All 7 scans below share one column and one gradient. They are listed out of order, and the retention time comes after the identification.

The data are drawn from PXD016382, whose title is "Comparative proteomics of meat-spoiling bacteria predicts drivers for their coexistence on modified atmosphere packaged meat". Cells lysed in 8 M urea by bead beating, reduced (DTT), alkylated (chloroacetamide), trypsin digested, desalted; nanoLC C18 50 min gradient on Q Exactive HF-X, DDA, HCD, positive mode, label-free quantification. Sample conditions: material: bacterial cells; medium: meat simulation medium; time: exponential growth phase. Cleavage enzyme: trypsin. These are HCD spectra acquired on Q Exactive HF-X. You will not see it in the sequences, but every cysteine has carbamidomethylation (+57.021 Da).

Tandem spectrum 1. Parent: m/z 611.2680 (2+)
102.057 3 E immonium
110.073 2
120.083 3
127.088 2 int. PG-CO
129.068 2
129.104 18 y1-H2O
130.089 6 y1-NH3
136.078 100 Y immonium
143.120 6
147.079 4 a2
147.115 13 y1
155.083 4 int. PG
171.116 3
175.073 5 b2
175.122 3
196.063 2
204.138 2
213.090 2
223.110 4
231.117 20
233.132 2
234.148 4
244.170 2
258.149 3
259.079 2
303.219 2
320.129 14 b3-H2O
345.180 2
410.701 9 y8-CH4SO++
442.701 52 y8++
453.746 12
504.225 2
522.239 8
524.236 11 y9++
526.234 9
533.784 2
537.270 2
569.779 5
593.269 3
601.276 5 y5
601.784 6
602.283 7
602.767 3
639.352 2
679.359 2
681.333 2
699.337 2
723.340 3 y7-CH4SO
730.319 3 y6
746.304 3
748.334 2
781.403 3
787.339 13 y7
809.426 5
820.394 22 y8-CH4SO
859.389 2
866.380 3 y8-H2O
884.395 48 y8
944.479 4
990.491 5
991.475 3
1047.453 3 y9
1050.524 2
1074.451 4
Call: SSYPGESM[+15.9949]GYK (prob. 99%)
RT (min): 28.7

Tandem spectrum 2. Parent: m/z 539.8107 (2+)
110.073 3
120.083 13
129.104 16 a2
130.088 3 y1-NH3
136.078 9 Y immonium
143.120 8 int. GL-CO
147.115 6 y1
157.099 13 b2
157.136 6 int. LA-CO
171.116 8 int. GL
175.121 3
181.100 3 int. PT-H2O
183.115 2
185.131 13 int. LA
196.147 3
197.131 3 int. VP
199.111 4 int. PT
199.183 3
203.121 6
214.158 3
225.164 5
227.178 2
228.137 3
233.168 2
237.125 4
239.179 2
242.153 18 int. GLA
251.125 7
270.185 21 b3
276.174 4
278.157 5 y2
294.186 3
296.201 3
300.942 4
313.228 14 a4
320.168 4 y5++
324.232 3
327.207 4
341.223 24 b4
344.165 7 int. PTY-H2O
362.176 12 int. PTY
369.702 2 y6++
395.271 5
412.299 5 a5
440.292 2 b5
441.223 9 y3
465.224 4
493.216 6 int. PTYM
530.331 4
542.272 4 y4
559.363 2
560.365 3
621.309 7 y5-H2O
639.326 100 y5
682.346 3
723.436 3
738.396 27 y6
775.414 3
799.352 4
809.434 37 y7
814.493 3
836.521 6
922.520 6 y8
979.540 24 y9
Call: VGLAVPTYMK (prob. 99%)
RT (min): 47.9

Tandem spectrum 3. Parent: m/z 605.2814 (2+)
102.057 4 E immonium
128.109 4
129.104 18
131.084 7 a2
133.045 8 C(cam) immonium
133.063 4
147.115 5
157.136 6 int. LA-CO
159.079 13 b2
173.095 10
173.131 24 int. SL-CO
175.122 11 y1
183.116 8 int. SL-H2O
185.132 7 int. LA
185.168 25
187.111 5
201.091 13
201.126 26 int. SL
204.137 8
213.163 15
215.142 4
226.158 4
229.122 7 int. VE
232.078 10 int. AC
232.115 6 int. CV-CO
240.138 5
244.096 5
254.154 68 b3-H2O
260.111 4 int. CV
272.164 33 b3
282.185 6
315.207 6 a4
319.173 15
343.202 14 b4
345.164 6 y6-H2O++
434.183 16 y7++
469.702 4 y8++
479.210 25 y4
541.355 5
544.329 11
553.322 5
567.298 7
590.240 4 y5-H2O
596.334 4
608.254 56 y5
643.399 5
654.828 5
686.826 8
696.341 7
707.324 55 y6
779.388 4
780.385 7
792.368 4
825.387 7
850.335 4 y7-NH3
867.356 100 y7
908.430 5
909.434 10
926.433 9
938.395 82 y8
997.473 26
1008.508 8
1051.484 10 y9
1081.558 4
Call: ASLACVECGSR (prob. 99%)
RT (min): 32.4

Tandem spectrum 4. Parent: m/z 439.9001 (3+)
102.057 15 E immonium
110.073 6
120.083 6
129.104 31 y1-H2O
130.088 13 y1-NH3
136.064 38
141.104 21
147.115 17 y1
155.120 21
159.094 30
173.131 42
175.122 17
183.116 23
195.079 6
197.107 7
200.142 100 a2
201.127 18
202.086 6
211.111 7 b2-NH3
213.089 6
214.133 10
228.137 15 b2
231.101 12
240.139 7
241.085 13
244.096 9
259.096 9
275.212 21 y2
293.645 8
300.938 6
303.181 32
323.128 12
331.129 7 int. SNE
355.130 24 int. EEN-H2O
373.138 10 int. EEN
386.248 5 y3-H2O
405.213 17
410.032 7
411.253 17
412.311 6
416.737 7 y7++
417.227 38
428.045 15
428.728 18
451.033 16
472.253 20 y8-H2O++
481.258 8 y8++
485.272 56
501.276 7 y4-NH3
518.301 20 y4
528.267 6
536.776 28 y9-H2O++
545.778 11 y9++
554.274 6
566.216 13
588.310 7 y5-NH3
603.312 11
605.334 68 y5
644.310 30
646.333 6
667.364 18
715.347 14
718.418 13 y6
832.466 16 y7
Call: NIEENISNEKK (prob. 99%)
RT (min): 28.3

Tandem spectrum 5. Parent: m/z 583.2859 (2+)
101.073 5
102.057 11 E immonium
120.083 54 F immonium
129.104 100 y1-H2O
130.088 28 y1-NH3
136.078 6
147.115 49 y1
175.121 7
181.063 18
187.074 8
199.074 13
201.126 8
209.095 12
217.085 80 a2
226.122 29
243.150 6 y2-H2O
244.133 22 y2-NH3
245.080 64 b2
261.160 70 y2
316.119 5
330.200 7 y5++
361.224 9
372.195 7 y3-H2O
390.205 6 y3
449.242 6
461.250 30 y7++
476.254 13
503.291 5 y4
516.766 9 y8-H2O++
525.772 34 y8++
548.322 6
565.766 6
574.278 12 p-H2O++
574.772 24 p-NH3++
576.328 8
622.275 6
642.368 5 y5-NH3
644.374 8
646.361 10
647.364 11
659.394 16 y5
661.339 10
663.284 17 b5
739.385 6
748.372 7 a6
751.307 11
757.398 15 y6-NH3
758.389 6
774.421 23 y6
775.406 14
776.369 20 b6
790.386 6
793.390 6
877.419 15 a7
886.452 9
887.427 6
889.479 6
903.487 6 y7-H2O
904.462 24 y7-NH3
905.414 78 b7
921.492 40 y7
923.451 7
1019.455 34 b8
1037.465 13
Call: DEFDRLENK (prob. 99%)
RT (min): 34.2

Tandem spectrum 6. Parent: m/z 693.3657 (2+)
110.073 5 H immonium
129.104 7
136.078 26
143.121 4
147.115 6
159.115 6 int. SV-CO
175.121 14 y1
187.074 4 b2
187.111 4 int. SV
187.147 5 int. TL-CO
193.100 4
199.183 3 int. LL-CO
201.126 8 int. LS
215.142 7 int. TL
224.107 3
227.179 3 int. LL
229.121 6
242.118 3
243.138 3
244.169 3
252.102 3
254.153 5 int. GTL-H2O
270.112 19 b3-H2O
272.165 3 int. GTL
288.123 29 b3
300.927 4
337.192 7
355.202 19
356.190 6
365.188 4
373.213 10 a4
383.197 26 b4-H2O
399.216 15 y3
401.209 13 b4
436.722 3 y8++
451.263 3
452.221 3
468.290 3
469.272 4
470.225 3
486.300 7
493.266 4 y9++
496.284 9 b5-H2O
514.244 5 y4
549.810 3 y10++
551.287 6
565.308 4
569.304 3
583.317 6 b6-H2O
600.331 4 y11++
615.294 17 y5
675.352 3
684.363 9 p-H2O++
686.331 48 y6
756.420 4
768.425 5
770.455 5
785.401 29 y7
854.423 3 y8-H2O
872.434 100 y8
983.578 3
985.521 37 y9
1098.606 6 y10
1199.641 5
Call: EGTLLSVATDSHR (prob. 99%)
RT (min): 40.9

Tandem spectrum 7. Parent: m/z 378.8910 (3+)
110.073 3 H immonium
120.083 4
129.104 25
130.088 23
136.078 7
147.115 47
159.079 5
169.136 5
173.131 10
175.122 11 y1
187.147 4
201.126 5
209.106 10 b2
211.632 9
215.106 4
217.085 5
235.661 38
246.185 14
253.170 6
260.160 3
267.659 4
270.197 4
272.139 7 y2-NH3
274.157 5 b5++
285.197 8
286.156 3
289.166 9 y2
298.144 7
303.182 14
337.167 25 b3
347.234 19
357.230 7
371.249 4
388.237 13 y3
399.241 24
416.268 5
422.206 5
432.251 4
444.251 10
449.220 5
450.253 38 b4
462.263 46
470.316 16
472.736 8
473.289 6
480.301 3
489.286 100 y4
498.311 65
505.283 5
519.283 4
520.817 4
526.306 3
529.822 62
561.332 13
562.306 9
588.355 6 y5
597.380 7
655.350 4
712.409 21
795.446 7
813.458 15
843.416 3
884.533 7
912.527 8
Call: AHQIPVTVNR (prob. 99%)
RT (min): 30.0